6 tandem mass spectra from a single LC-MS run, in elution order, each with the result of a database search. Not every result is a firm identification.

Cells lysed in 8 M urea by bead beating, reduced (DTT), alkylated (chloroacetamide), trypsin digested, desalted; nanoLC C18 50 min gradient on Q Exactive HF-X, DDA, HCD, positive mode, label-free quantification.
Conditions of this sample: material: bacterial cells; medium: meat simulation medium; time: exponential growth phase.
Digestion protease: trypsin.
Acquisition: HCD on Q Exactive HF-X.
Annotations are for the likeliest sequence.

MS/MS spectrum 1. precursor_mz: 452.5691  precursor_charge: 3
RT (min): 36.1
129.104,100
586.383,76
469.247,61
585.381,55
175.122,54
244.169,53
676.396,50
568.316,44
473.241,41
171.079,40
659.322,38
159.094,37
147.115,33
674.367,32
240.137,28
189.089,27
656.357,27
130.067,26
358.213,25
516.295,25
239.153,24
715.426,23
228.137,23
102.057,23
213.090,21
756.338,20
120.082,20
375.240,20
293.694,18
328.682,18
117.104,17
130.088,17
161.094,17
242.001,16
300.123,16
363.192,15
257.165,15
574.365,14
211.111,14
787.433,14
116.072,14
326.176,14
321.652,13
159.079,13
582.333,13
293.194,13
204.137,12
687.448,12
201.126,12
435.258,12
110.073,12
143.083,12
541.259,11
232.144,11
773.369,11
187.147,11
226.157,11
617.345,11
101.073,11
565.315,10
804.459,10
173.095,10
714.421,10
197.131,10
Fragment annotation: y1 +K 147.115, y2 +P 244.169, y3 +N 358.213, y4 +D 473.241, y5 +W 659.322, y6 +N 773.369, b2 +KQ 257.165, b4 +PD 469.247, b5 +L 582.333, y1-H2O 129.104, y1-NH3 130.088, y2-H2O 226.157, y5-NH3++ 321.652, y6-NH3 756.338, y9-NH3++ 541.259, b2-H2O 239.153, b2-NH3 240.137, b2-H2O++ 120.082, PDL internal 326.176, Q immonium 101.073, W immonium 159.094
Best hit: KQPDLNWDNPK at M+1
Estimated confidence: confident
PTMs: none
Calculated monoisotopic mass: 1353.6677 Da
Bonds covered: 8 of 10

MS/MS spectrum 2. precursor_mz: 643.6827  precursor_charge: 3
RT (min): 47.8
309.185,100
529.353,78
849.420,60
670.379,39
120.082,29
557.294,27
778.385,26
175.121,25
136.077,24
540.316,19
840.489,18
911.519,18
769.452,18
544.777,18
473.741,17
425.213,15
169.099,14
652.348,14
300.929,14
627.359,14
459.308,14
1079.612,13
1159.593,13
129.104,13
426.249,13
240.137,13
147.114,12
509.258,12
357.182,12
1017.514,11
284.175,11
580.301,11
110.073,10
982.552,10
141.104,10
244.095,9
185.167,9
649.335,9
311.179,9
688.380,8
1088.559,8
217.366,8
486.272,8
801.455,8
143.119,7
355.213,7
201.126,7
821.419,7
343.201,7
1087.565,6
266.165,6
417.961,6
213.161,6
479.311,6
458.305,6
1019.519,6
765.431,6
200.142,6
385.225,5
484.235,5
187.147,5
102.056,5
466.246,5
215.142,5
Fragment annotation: y1 +K 147.114, y2 +H 284.175, y3 +A 355.213, y4 +A 426.249, y5 +M 557.294, y6 +L 670.379, y7 +V 769.452, y7++ 385.225, y8 +A 840.489, y9 +A 911.519, y10 +A 982.552, y11 +P 1079.612, y11++ 540.316, b4 486.272, b5 +Y 649.335, b6 +E 778.385, b7 +A 849.420, b7++ 425.213, b8++ +P 473.741, b9 +A 1017.514, b9++ 509.258, b10 +A 1088.559, b10++ 544.777, b11 +A 1159.593, b11++ 580.301, y1-H2O 129.104, y2-H2O 266.165, a7 821.419, AP-CO internal 141.104, AP internal 169.099, VL-CO internal 185.167, VL internal 213.161, APA internal 240.137, E immonium 102.056, H immonium 110.073, Y immonium 136.077
Best hit: SREIYEAPAAAVLMAAHK at M+1
Estimated confidence: confident
PTMs: none
Calculated monoisotopic mass: 1926.9986 Da
Bonds covered: 14 of 17
Taxon: Leuconostoc gelidum

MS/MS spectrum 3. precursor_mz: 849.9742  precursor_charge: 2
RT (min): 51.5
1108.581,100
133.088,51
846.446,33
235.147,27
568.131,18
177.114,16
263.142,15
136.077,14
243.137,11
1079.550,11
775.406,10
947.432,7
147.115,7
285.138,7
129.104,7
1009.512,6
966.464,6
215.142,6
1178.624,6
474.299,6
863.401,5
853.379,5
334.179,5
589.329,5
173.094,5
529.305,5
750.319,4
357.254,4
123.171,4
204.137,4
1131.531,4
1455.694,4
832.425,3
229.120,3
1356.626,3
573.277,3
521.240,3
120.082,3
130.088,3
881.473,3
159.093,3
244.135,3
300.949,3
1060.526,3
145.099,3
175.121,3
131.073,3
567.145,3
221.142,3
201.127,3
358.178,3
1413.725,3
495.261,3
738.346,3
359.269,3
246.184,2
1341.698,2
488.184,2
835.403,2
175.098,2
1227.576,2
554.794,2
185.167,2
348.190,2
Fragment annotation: none
Best hit: not identified

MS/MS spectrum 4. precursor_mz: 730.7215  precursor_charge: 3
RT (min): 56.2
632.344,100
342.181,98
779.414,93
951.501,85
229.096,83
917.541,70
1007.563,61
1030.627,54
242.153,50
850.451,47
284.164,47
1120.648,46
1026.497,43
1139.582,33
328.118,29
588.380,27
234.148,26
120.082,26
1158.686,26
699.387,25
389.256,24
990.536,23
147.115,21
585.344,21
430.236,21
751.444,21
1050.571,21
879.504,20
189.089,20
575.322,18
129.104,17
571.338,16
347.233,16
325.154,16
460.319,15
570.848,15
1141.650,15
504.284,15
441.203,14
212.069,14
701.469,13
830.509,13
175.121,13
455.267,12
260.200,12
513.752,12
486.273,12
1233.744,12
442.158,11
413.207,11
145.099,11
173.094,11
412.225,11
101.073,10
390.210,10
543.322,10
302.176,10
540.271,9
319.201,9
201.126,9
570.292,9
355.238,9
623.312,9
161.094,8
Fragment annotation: y1 +R 175.121, y3 +TL 389.256, y4 +D 504.284, y5 +A 575.322, y6 +G 632.344, y7 +F 779.414, y7++ 390.210, y8 +A 850.451, y9 +T 951.501, y10 +V 1050.571, b5 486.273, b6 +V 585.344, b7 +N 699.387, b10 +PDD 1026.497, b10++ 513.752, b11 +I 1139.582, b11++ 570.292, PDD internal 328.118, PDDI internal 441.203, PDDIV internal 540.271, F immonium 120.082
Best hit: SKGNVVNPDDIVTAFGADTLR at M+1
Estimated confidence: confident
PTMs: none
Calculated monoisotopic mass: 2188.1124 Da
Bonds covered: 13 of 20
Taxon: Leuconostoc gelidum

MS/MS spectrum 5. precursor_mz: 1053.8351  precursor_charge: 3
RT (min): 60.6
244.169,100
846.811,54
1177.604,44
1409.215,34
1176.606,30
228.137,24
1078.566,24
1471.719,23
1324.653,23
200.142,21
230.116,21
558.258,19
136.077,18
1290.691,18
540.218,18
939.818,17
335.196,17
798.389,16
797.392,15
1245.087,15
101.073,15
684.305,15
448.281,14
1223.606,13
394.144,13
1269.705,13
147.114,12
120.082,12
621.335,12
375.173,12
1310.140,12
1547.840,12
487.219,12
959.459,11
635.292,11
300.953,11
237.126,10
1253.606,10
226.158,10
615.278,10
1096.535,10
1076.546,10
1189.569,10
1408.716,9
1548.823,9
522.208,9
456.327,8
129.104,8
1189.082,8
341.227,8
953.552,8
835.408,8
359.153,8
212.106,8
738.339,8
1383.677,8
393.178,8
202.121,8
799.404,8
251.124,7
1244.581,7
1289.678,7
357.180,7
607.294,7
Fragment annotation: y1 +K 147.114, y2 +P 244.169, y5 +YVD 621.335, y9 1078.566, b3 +YTQ 393.178, b4 +M[Oxidation] 540.218, y1-H2O 129.104, y2-H2O 226.158, y14-H2O++ 835.408, y21-NH3++ 1244.581, b3-H2O 375.173, b4-H2O 522.208, b5-H2O 635.292, a2 237.126, IQD internal 357.180, Q immonium 101.073, F immonium 120.082, Y immonium 136.077, y21-NH3++ iso1 1245.087
Best hit: YTQM[Oxidation]IQDAFDQLDHEIDPNFVYVDPK at M+2
Estimated confidence: unlikely
Alternatives: YTQM[Oxidation]IQDAFDQ[Deamidated]LDHEIDPNFVYVDPK at M+1 (unlikely)
A deamidated peptide is hard to tell from a heavier isotope of the unmodified one.

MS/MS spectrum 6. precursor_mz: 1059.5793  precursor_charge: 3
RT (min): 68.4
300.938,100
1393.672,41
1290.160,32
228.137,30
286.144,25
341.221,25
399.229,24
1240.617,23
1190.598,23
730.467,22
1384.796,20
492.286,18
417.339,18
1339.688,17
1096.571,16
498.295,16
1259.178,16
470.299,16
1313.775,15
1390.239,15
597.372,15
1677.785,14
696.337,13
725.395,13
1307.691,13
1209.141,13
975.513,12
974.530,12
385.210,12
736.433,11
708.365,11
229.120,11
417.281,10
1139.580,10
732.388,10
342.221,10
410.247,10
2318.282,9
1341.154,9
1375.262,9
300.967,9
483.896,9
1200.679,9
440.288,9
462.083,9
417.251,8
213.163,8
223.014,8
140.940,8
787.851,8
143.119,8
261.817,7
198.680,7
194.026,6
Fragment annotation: y4 492.286, y6 +GM[Oxidation] 696.337, y20++ 1139.580, y22++ +TT 1240.617, y23++ +V 1290.160, y24++ +V 1339.688, b3 +GLD 286.144, b4 +I 399.229, b5 +V 498.295, b6 +V 597.372, y24-CH4SO++ 1307.691, a2 143.119, a5 470.299
Best hit: GLDIVVVTTAQNDEEGRELLTLLGM[Oxidation]PFTK at M+1
Estimated confidence: probable
PTMs: oxidation on M25
Calculated monoisotopic mass: 3174.6482 Da
Bonds covered: 8 of 28
Taxon: Leuconostoc gelidum